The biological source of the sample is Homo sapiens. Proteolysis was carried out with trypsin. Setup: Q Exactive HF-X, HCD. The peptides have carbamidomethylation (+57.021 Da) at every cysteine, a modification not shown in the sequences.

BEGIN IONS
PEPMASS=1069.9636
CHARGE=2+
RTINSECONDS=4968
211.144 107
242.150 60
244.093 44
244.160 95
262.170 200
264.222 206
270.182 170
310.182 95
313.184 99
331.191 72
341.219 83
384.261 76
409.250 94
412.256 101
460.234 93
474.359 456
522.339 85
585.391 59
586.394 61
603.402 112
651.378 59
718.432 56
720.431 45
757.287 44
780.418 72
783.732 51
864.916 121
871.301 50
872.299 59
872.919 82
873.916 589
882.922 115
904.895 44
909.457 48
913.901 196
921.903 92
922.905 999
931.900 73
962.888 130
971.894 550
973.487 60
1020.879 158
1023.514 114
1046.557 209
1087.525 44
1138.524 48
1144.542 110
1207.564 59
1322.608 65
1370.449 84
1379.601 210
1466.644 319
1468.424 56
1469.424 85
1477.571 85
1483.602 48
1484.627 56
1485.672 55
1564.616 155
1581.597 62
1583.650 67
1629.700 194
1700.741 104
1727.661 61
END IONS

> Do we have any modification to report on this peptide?
Yes. On the peptide: phosphorylation on S10 and a heavy SILAC label on R19.

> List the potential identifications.
  GLVAAYSGDS(ph)DNEEELVER(+6): very high

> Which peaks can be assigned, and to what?
310.18,y(2)
409.25,y(3)
522.34,y(4)
651.38,y(5)
780.42,y(6)
909.46,y(7)
1023.51,y(8)
1138.52,y(9)
1477.57,y(12)
1564.62,y(13)
1727.66,y(14)
270.18,b(3)
341.22,b(4)
412.26,b(5)
1207.56,y(10)-H3PO4
1379.60,y(12)-H3PO4
1466.64,y(13)-H3PO4
1629.70,y(14)-H3PO4
1700.74,y(15)-H3PO4
384.26,a(5)
242.15,VAA internal